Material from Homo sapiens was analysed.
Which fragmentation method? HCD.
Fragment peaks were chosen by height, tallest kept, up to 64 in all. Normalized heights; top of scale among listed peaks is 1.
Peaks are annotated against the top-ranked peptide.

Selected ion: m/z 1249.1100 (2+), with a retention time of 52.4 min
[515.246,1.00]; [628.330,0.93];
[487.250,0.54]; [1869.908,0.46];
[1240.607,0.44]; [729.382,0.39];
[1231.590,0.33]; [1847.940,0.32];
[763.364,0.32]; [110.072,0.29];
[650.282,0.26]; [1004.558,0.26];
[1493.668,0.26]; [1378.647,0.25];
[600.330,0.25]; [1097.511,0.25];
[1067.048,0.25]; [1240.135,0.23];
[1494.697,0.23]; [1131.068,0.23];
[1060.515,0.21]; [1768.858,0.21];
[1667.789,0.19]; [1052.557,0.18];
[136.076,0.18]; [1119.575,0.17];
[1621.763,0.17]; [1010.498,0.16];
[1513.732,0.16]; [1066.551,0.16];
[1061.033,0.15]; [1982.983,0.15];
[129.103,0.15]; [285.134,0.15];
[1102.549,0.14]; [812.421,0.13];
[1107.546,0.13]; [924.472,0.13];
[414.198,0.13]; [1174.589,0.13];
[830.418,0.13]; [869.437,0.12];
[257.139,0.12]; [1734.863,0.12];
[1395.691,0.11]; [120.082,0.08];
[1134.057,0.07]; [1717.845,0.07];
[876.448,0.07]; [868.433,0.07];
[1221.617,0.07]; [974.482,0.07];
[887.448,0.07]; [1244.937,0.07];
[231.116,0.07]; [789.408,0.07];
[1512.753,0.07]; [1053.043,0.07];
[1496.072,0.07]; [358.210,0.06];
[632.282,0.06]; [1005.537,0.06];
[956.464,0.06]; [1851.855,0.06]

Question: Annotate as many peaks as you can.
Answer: 110.072: immonium H | 120.082: immonium F | 231.116: b(2) | 257.139: int. FH-28 | 285.134: int. FH | 487.250: a(4) | 515.246: b(4) | 628.330: b(5) | 632.282: y(7)-18 | 650.282: y(7) | 729.382: b(6) | 763.364: y(8) | 812.421: b(7)-18 | 830.418: b(7) | 869.437: b(8)-18 | 876.448: y(9) | 887.448: b(8) | 924.472: b(16)^2 | 956.464: b(9)-18 | 974.482: b(9) | 1004.558: y(10) | 1060.515: y(20)^2 | 1066.551: b(20)^2 | 1067.048: b(20)^2 M+1 | 1102.549: b(10) | 1119.575: y(11) | 1131.068: b(21)^2 | 1134.057: y(21)^2 | 1174.589: b(22)^2 | 1231.590: b(11) | 1240.607: p-17^2 | 1378.647: b(12) | 1395.691: y(13) | 1493.668: b(13) | 1621.763: b(14) | 1667.789: y(16) | 1717.845: b(15)-17 | 1734.863: b(15) | 1768.858: y(17) | 1847.940: b(16) | 1851.855: y(18)-18 | 1869.908: y(18) | 1982.983: y(19)

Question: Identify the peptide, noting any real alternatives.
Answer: MVFHITTGSQEFDKLLGGGIESM
Probability correct: 0.99

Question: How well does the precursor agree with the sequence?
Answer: theoretical_mz=1249.1087; error=+1.0 ppm.

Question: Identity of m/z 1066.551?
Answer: m/z 1066.551 is identified as b(20)^2, representing the first 20 residues (MVFHITTGSQEFDKLLGGGI), charge 2+.

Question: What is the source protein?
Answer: Meiotic recombination protein DMC1/LIM15 homolog (DMC1, Q14565), residues 97 to 119.